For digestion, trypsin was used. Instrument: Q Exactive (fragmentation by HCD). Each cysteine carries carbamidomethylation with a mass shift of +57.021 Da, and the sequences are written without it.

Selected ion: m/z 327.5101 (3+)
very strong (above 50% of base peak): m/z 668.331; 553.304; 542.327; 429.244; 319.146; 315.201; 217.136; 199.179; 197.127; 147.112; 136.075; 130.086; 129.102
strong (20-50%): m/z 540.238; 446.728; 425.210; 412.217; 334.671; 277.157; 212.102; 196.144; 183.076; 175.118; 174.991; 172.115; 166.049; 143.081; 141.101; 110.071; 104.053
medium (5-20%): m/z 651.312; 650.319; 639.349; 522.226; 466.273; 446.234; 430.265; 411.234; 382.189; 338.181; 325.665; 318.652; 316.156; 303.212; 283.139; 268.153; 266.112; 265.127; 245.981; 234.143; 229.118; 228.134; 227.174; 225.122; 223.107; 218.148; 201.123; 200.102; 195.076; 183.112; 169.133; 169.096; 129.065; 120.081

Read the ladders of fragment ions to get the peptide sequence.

Neutral mass 979.508 Da (precursor m/z 327.5101, 3+).

The y series goes from the C-terminus, and its starting value is water plus a proton (19.018):
y1 147.112: +128.094 = K
y2 303.212: +156.100 = R
y3 466.273: +163.061 = Y
y4 553.304: +87.031 = S
y5 668.331: +115.027 = D
Final y -> MH+: 312.18 = perhaps R + R

Putting the steps together: [gap 312.18]DSYRK. This is not a full sequence.

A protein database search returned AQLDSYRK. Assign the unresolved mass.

- AQL: calculated 312.180, observed 312.18
Peptide mass: 979.509 Da (calculated).

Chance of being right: 0.99
What each peak is:
129.102,y1-H2O
130.086,y1-NH3
136.075,Y immonium
147.112,y1
183.076,b2-NH3
200.102,b2
268.153,y4-H2O++
277.157,y4++
303.212,y2
325.665,y5-H2O++
334.671,y5++
446.234,y7-H2O++
446.728,y7-NH3++
466.273,y3
522.226,int DSYR
553.304,y4
650.319,y5-H2O
651.312,y5-NH3
668.331,y5